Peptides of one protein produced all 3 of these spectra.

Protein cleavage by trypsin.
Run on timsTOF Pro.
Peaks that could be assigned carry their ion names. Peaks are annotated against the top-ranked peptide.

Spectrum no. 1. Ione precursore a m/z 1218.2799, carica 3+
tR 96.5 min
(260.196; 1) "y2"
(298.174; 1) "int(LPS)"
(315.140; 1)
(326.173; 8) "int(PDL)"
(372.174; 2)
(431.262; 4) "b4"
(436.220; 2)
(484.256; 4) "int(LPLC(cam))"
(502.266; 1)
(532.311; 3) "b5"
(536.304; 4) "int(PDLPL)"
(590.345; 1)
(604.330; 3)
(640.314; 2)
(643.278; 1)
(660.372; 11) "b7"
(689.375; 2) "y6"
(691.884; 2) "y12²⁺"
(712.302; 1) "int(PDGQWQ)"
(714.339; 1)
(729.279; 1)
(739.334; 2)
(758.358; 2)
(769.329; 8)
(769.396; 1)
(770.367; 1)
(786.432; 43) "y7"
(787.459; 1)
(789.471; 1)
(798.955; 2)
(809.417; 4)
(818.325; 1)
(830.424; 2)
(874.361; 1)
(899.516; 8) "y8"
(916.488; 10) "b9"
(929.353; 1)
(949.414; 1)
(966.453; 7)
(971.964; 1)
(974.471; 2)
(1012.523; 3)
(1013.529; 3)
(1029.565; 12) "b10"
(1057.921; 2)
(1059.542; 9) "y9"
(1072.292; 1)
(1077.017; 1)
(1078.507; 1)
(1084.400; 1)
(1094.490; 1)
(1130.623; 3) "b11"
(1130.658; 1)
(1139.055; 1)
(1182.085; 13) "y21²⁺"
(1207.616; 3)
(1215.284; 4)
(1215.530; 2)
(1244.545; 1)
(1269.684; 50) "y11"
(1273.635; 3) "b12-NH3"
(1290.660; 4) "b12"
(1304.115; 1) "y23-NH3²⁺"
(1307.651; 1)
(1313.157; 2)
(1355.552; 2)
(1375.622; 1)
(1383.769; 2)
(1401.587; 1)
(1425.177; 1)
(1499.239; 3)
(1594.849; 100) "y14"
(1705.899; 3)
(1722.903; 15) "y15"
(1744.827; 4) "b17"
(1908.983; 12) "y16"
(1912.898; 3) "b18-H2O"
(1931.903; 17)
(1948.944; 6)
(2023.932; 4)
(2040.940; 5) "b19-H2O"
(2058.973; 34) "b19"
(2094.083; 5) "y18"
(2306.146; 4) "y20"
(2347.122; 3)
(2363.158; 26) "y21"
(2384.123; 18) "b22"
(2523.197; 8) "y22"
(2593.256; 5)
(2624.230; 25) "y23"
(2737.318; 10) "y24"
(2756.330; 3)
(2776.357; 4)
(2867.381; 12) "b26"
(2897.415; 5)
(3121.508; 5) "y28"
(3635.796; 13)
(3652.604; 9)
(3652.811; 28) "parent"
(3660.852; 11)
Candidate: GFLLTGAQQLTC(cam)GPDGQWQPDLPLC(cam)LPSNDIIK
Chance of being right: 99%

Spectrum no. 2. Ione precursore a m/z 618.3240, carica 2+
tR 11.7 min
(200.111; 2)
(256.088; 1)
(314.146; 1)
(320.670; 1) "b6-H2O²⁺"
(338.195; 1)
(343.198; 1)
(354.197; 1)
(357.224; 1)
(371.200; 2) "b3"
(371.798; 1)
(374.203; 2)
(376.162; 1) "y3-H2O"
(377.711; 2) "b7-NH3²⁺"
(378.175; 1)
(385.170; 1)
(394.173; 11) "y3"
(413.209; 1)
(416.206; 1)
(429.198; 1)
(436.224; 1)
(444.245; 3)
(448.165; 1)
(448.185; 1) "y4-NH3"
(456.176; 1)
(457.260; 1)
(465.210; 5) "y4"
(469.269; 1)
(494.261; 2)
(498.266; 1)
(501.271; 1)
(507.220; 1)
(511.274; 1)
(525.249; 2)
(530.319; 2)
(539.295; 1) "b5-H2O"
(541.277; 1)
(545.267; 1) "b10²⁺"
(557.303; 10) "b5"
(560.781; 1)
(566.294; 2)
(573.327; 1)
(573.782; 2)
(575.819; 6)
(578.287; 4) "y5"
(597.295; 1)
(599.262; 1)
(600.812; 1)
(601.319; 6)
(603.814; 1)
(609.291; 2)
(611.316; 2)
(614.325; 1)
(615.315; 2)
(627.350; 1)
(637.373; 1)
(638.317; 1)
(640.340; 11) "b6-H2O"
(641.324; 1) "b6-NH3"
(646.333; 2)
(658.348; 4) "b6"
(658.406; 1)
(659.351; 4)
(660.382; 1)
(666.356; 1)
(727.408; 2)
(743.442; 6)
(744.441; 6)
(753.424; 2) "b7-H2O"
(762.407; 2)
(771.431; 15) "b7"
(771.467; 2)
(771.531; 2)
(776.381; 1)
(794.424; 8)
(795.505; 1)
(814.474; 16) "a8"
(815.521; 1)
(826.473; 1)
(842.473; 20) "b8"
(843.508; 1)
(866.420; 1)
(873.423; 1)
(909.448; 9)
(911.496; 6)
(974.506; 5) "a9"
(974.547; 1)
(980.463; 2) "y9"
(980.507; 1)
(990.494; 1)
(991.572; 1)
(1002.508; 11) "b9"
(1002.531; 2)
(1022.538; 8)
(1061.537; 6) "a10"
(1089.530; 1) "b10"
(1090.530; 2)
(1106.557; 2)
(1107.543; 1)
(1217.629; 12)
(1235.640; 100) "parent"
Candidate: VRDSVTLAC(cam)SK
Chance of being right: 99%

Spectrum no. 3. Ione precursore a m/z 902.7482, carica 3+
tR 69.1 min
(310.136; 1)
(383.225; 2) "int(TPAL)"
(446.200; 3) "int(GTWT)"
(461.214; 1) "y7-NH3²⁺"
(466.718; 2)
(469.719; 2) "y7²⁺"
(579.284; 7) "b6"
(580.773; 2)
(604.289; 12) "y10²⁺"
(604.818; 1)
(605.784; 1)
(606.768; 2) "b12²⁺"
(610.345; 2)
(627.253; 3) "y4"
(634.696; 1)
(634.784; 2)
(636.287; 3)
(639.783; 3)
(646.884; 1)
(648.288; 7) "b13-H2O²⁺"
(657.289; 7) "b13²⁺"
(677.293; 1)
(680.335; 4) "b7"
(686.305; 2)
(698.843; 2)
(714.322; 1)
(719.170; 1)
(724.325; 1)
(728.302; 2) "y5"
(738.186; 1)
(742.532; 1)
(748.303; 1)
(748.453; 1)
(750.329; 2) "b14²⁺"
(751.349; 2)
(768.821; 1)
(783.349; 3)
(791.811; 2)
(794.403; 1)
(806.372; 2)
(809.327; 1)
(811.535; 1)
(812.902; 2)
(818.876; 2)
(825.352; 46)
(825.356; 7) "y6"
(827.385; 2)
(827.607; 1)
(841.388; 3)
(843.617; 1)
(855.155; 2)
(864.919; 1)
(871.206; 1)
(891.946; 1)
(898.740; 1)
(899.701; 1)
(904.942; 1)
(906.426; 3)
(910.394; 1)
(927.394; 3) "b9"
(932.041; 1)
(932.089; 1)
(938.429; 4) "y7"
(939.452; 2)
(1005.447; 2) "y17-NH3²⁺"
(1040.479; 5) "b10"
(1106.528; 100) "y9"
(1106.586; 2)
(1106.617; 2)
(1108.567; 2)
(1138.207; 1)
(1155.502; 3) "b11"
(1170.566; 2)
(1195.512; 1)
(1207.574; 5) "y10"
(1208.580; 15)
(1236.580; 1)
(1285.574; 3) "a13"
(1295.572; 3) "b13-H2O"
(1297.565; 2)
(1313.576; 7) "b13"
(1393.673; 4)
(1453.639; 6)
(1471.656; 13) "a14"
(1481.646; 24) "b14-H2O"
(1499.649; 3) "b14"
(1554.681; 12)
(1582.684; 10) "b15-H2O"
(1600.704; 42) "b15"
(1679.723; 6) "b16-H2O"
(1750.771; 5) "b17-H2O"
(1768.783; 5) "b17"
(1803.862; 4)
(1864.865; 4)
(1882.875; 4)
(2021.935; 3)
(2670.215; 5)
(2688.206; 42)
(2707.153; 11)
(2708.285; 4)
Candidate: HGPSTVTC(cam)SLDGTWTPALPTC(cam)EYR
Chance of being right: 99%

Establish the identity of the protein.
Complement receptor type 2 isoform X1 (si:ch73-217n20.1, A0A1S3LKC3, Salmo salar).

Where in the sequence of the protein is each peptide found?
VRDSVTLACSK (182-192), GFLLTGAQQLTCGPDGQWQPDLPLCLPSNDIIK (385-417), HGPSTVTCSLDGTWTPALPTCEYR (647-670).

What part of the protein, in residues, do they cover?
Of 670 residues, they cover 68 (10%).